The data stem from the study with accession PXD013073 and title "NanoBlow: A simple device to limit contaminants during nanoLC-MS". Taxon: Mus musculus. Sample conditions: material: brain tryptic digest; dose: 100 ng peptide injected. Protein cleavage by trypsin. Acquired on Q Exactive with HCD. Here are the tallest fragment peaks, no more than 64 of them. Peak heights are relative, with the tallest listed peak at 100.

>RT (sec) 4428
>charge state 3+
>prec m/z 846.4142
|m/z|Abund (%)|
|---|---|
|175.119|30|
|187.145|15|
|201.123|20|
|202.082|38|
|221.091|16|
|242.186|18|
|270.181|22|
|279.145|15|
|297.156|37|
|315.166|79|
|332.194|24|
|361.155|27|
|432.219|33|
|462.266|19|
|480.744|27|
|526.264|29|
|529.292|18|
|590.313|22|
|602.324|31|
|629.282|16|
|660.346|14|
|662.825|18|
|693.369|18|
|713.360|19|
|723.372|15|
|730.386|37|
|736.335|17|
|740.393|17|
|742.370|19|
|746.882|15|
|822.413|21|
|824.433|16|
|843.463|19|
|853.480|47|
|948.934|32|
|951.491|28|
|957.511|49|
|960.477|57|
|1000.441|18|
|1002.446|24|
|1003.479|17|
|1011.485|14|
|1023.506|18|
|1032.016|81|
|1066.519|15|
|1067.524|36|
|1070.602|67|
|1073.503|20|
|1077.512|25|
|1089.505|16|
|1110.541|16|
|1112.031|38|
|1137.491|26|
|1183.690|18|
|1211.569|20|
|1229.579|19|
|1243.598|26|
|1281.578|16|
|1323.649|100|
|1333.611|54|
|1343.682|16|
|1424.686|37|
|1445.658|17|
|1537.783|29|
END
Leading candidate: NSLC[Carbamidomethyl]PSGGNILTPLLQQDC[Carbamidomethyl]H[Carbamidomethyl]QK, probability 35%
Observed mass: 2536.221 Da
Annotated peaks: y4 (629.282); y10 (1323.649); y11 (1424.686); y18++ (1032.016); y19++ (1112.031); b2 (202.082); b3 (315.166); b10 (1000.441); b15 (1537.783); y18-NH3++ (1023.506); b3-H2O (297.156); int(SLC[Carbamidomethyl]) (361.155)